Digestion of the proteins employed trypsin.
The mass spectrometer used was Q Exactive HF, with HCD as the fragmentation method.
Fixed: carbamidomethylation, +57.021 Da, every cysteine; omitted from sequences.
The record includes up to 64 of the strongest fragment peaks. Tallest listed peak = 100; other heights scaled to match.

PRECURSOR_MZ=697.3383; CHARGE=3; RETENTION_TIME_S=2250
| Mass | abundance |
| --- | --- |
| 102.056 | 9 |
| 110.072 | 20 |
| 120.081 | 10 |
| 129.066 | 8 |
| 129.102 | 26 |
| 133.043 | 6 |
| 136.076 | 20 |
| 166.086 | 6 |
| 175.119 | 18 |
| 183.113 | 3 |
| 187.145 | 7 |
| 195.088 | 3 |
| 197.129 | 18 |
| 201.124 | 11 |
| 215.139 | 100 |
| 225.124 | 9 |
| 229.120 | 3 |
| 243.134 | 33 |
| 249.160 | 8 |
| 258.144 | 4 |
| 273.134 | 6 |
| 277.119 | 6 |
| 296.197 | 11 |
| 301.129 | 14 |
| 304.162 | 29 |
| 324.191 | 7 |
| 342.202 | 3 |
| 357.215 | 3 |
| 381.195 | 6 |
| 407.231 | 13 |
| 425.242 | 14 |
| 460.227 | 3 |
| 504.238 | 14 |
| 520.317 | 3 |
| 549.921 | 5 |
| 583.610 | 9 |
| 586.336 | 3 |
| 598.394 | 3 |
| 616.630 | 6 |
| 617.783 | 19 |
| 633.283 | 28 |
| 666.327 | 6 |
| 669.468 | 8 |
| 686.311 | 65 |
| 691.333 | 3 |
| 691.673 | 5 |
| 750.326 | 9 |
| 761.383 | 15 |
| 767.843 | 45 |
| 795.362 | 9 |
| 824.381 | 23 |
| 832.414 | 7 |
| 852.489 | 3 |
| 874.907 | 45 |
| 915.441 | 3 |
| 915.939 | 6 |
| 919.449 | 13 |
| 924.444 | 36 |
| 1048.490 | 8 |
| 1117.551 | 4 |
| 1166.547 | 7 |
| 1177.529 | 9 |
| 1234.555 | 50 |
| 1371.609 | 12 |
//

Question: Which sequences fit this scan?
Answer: EIVTLYHGEESAKEAEER [confident, 99%]

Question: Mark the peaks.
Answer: a1 = 102.056; imm(H) = 110.072; imm(Y) = 136.076; y1 = 175.119; internal VT-H2O = 183.113; internal HG = 195.088; internal VT = 201.124; a2 = 215.139; b2-H2O = 225.124; b2 = 243.134; internal KE = 258.144; internal YH-CO = 273.134; internal YH = 301.129; y2 = 304.162; b3-H2O = 324.191; b3 = 342.202; y6++ = 381.195; b4-H2O = 425.242; y8++ = 460.227; y4 = 504.238; y15+++ = 583.610; y16+++ = 616.630; y11++ = 617.783; y5 = 633.283; y12++ = 686.311; prec-H2O+++ = 691.333; prec-H2O+++ isotope = 691.673; y6 = 761.383; y13++ = 767.843; y14++ = 824.381; y7 = 832.414; y15++ = 874.907; y16-H2O++ = 915.441; y16-H2O++ isotope = 915.939; y8 = 919.449; y16++ = 924.444; y9 = 1048.490; y10 = 1177.529; y11 = 1234.555; y12 = 1371.609